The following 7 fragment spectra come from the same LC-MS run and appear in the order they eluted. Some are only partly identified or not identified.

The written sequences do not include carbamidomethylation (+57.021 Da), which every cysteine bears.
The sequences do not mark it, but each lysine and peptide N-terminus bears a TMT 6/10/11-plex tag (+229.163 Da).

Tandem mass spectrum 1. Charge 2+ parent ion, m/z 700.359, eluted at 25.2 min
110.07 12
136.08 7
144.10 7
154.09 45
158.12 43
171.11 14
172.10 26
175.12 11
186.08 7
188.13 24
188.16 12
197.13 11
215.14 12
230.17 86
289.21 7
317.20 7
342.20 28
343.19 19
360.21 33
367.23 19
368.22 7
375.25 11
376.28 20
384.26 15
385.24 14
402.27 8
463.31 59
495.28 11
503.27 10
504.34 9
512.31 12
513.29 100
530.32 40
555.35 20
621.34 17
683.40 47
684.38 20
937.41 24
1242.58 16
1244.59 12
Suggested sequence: SGETW[+31.9898]DSK (weak)
Measured neutral mass: 1398.703 Da
Matched peaks:
110.07 12 ?
136.08 7 ?
144.10 7 ?
154.09 45 ?
158.12 43 ?
171.11 14 ?
172.10 26 ?
175.12 11 ?
186.08 7 ?
188.13 24 ?
188.16 12 ?
197.13 11 ?
215.14 12 ?
230.17 86 whole tag
289.21 7 a1
317.20 7 b1
342.20 28 ?
343.19 19 ?
360.21 33 ?
367.23 19 ?
368.22 7 ?
375.25 11 ?
376.28 20 y1
384.26 15 ?
385.24 14 ?
402.27 8 ?
463.31 59 y2
495.28 11 ?
503.27 10 b3
504.34 9 ?
512.31 12 ?
513.29 100 ?
530.32 40 ?
555.35 20 ?
621.34 17 ?
683.40 47 ?
684.38 20 ?
937.41 24 b6
1242.58 16 ?
1244.59 12 ?

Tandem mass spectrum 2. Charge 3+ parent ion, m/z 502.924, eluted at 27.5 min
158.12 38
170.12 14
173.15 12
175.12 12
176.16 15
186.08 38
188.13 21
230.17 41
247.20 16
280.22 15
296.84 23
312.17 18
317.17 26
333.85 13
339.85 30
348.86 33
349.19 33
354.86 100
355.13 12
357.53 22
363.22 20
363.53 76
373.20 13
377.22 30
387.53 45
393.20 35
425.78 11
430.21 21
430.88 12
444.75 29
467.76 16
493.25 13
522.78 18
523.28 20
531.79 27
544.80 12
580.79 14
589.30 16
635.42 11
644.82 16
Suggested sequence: KQYEDQLS plus a calcium ion in place of two protons (+37.947 Da), site not determined (weak)
Measured neutral mass: 1505.750 Da
Matched peaks:
158.12 38 ?
170.12 14 ?
173.15 12 ?
175.12 12 ?
176.16 15 ?
186.08 38 ?
188.13 21 ?
230.17 41 whole tag
247.20 16 ?
280.22 15 ?
296.84 23 ?
312.17 18 ?
317.17 26 ?
333.85 13 ?
339.85 30 ?
348.86 33 ?
349.19 33 ?
354.86 100 ?
355.13 12 ?
357.53 22 ?
363.22 20 ?
363.53 76 ?
373.20 13 ?
377.22 30 ?
387.53 45 ?
393.20 35 ?
425.78 11 ?
430.21 21 ?
430.88 12 ?
444.75 29 ?
467.76 16 ?
493.25 13 ?
522.78 18 ?
523.28 20 b4 2+
531.79 27 ?
544.80 12 ?
580.79 14 b5 2+
589.30 16 ?
635.42 11 ?
644.82 16 b6 2+

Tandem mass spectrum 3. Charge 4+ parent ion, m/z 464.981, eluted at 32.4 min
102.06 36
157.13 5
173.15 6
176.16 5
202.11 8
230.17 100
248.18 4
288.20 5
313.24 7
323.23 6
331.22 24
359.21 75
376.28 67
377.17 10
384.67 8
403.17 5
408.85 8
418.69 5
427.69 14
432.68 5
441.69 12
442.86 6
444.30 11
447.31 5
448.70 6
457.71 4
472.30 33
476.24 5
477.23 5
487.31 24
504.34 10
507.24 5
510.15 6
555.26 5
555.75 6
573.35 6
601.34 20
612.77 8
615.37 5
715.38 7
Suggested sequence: ELENEVENEQK plus a calcium ion in place of two protons (+37.947 Da), site not determined (strong)
Measured neutral mass: 1855.895 Da
Matched peaks:
102.06 36 Imm-E
157.13 5 ?
173.15 6 ?
176.16 5 ?
202.11 8 ?
230.17 100 whole tag
248.18 4 ?
288.20 5 ?
313.24 7 ?
323.23 6 ?
331.22 24 a1
359.21 75 b1
376.28 67 y1
377.17 10 ?
384.67 8 ?
403.17 5 ?
408.85 8 ?
418.69 5 ?
427.69 14 ?
432.68 5 ?
441.69 12 ?
442.86 6 ?
444.30 11 a2
447.31 5 ?
448.70 6 y5-H2O 2+
457.71 4 y5 2+
472.30 33 b2
476.24 5 ?
477.23 5 ?
487.31 24 y2-NH3
504.34 10 y2
507.24 5 y6 2+
510.15 6 internal NEVE[+37.9469]
555.26 5 ?
555.75 6 ?
573.35 6 a3
601.34 20 b3
612.77 8 ?
615.37 5 y3-H2O
715.38 7 b4

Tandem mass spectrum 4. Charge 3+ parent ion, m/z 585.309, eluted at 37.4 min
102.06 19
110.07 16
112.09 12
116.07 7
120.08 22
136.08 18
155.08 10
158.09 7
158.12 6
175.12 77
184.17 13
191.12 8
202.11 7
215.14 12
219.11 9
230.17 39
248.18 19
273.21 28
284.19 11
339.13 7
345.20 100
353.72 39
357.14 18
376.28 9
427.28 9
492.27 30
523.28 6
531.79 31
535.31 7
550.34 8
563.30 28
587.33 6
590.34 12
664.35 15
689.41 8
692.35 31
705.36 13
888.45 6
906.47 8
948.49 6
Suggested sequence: N[+0.9840]FAEPGSDVYLRR (very strong)
Mods: deamidation on N1
Explained intensity: 77%
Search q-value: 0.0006
Measured neutral mass: 1752.905 Da
Residues the ladder does not order: P5-D8, V9-R12
Matched peaks:
102.06 19 Imm-E
110.07 16 ?
112.09 12 Imm-R-NH3
116.07 7 ?
120.08 22 Imm-F
136.08 18 Imm-Y
155.08 10 internal PG
158.09 7 y1-NH3
158.12 6 ?
175.12 77 y1
184.17 13 ?
191.12 8 internal FA-CO
202.11 7 ?
215.14 12 ?
219.11 9 internal FA
230.17 39 whole tag
248.18 19 ?
273.21 28 ?
284.19 11 ?
339.13 7 ?
345.20 100 b1
353.72 39 y5 2+
357.14 18 internal PGSD
376.28 9 ?
427.28 9 y3-NH3
492.27 30 b2
523.28 6 ?
531.79 31 y9 2+
535.31 7 a3
550.34 8 ?
563.30 28 b3
587.33 6 ?
590.34 12 y4-NH3
664.35 15 a4
689.41 8 y5-NH3
692.35 31 b4
705.36 13 y12 2+
888.45 6 ?
906.47 8 ?
948.49 6 y8-NH3

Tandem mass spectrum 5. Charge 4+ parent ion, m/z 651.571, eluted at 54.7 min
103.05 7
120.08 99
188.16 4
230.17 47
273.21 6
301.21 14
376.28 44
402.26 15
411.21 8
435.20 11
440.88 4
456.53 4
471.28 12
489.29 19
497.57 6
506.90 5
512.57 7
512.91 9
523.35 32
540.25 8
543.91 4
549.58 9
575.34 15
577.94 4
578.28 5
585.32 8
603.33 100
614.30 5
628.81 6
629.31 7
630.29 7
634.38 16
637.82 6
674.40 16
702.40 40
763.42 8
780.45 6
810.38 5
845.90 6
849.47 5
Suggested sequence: ATSNVFAM[+15.9949]FDQSQIQEFK with a calcium ion in place of two protons (+37.947 Da); the site is not settled (strong)
Measured neutral mass: 2602.255 Da
Matched peaks:
103.05 7 ?
120.08 99 Imm-F
188.16 4 ?
230.17 47 whole tag
273.21 6 a1
301.21 14 b1
376.28 44 y1
402.26 15 b2
411.21 8 ?
435.20 11 ?
440.88 4 ?
456.53 4 ?
471.28 12 b3-H2O
489.29 19 b3
497.57 6 ?
506.90 5 ?
512.57 7 ?
512.91 9 ?
523.35 32 y2
540.25 8 ?
543.91 4 ?
549.58 9 ?
575.34 15 a4
577.94 4 ?
578.28 5 ?
585.32 8 b4-H2O
603.33 100 b4
614.30 5 ?
628.81 6 y8-H2O 2+
629.31 7 y8-NH3 2+
630.29 7 ?
634.38 16 ?
637.82 6 y8 2+
674.40 16 a5
702.40 40 b5
763.42 8 ?
780.45 6 ?
810.38 5 ?
845.90 6 ?
849.47 5 b6

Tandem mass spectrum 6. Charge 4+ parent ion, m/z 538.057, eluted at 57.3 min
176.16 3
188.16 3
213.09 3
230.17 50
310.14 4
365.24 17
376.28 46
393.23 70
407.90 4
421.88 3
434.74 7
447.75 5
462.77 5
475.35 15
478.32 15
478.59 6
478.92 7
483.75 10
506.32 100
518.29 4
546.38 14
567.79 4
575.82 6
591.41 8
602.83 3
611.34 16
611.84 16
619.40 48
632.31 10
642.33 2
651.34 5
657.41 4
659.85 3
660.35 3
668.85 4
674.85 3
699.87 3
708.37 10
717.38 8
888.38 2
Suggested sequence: YLLPPDAPELVQAVK, carrying a calcium ion in place of two protons (+37.947 Da) at an undetermined site (strong)
Measured neutral mass: 2148.199 Da
Matched peaks:
176.16 3 ?
188.16 3 ?
213.09 3 internal PD
230.17 50 whole tag
310.14 4 internal PPD
365.24 17 a1
376.28 46 y1
393.23 70 b1
407.90 4 ?
421.88 3 ?
434.74 7 ?
447.75 5 ?
462.77 5 ?
475.35 15 y2
478.32 15 a2
478.59 6 ?
478.92 7 ?
483.75 10 ?
506.32 100 b2
518.29 4 y7-H2O 2+
546.38 14 y3
567.79 4 ?
575.82 6 y8 2+
591.41 8 a3
602.83 3 y9-NH3 2+
611.34 16 y9 2+
611.84 16 y9 2+ isotope
619.40 48 b3
632.31 10 ?
642.33 2 ?
651.34 5 ?
657.41 4 y4-NH3
659.85 3 y10-H2O 2+
660.35 3 y10-NH3 2+
668.85 4 y10 2+
674.85 3 ?
699.87 3 ?
708.37 10 y11-H2O 2+
717.38 8 y11 2+
888.38 2 ?

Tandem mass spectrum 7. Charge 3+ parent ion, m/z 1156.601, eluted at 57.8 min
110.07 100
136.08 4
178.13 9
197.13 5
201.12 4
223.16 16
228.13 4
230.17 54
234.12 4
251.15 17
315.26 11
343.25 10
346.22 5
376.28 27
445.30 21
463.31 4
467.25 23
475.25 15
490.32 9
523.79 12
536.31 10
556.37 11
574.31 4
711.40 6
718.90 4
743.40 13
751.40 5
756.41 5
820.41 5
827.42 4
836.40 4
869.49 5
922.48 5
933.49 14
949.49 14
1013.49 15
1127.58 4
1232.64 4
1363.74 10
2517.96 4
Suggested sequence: IM[+31.9898]SENLLTSIHILNVDTADIGEYQCK (weak)
Measured neutral mass: 3466.781 Da
Matched peaks:
110.07 100 Imm-H
136.08 4 Imm-Y
178.13 9 ?
197.13 5 ?
201.12 4 internal SI
223.16 16 internal IH-CO
228.13 4 internal NL
230.17 54 whole tag
234.12 4 ?
251.15 17 internal IH
315.26 11 a1
343.25 10 b1
346.22 5 ?
376.28 27 y1
445.30 21 ?
463.31 4 ?
467.25 23 ?
475.25 15 ?
490.32 9 ?
523.79 12 ?
536.31 10 y2
556.37 11 ?
574.31 4 ?
711.40 6 ?
718.90 4 ?
743.40 13 ?
751.40 5 ?
756.41 5 ?
820.41 5 ?
827.42 4 y4
836.40 4 b5
869.49 5 ?
922.48 5 ?
933.49 14 ?
949.49 14 b6
1013.49 15 y6
1127.58 4 ?
1232.64 4 b9-H2O
1363.74 10 b10
2517.96 4 ?

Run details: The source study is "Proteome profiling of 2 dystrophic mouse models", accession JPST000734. Sample: Mus musculus. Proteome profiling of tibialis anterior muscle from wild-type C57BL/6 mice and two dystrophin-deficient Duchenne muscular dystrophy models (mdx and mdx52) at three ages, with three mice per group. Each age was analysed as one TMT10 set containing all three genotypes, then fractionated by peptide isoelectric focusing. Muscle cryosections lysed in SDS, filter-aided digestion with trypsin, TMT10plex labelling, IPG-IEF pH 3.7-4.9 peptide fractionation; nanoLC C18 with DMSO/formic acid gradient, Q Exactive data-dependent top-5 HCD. Conditions of this sample: strain: C57BL/6 background; material: tibialis anterior muscle; health: mixed: healthy and Duchenne muscular dystrophy models; time: 80 weeks of age; multiplexed genotypes: wild type, mdx, mdx52 (3 mice each); fraction: IEF fraction 40. Proteolytic enzyme: trypsin. Spectra from Q Exactive, fragmentation method HCD.